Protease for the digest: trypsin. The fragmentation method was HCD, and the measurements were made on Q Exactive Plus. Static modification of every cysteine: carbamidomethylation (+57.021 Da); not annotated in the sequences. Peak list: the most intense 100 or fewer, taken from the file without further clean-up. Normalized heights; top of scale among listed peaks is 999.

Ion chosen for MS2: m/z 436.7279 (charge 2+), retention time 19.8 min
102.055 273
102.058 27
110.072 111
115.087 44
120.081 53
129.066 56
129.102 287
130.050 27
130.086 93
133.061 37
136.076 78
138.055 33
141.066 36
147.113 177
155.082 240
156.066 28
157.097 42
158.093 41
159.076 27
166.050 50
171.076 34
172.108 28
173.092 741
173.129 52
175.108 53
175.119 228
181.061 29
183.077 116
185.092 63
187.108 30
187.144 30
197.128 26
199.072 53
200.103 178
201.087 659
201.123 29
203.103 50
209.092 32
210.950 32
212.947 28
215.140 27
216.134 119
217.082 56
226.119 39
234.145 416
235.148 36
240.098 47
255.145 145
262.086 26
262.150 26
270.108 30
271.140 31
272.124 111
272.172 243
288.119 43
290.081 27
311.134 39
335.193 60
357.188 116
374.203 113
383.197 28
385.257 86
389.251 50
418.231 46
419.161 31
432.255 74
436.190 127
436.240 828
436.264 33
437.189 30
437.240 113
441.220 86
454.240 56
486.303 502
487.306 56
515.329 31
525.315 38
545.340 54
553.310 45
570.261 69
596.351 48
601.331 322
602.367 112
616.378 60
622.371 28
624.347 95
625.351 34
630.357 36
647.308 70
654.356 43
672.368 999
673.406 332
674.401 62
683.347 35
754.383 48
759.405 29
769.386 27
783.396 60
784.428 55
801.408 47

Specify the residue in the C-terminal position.
Arginine, i.e. R.

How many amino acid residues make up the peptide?
It has 8 residues.

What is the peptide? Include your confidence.
AEADTLPR
Posterior probability: 0.99

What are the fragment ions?
672.368 y6
173.092 a2
201.087 b2
486.303 y4
601.331 y5
102.055 E immonium
272.172 y2
175.119 y1
255.145 y2-NH3
183.077 b2-H2O
272.124 b3
385.257 y3
783.396 y7-H2O
487.306 y4 iso1
217.082 internal DT
199.072 internal DT-H2O
801.408 y7
288.119 internal ADT
654.356 y6-H2O
158.093 y1-NH3
187.144 internal TL-CO
270.108 internal ADT-H2O
215.140 internal TL
197.128 internal TL-H2O

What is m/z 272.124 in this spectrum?
m/z 272.124 is assigned as b3, that is, the first 3 residues (AEA), charge 1+.